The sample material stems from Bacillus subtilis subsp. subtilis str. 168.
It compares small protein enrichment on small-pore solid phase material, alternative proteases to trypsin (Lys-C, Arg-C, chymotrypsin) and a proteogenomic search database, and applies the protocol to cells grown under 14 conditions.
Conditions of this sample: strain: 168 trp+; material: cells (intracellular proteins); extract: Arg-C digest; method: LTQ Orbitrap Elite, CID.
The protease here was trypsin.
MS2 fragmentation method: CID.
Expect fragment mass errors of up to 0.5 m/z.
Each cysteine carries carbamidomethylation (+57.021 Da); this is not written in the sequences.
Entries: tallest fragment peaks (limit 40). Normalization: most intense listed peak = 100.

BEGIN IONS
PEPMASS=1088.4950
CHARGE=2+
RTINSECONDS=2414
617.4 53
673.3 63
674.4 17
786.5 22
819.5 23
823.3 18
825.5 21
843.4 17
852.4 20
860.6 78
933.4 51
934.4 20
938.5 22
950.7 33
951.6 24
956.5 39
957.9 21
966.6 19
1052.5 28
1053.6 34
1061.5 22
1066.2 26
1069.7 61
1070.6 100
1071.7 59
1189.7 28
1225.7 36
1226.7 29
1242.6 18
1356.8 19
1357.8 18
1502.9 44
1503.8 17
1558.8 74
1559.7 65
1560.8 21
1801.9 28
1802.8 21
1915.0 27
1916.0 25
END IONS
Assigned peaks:
b13: 1558.8
b13 isotope: 1559.7
b6: 673.3
y6: 617.4
b8: 933.4
y13: 1502.9
b10: 1225.7
y9: 950.7
b10 isotope: 1226.7
b16: 1801.9
b17: 1915.0
b17 isotope: 1916.0
y9 isotope: 951.6
y8: 819.5
b7: 786.5
y10-H2O: 1061.5
b16 isotope: 1802.8
b8 isotope: 934.4
b11: 1356.8
b11 isotope: 1357.8
y11: 1242.6
y13 isotope: 1503.8
b6 isotope: 674.4
Suggested sequence: TREGNDLFYEMSDSGVINK selected as M+1
Assignment confidence: 0.80
Could also be: something unlisted 0.20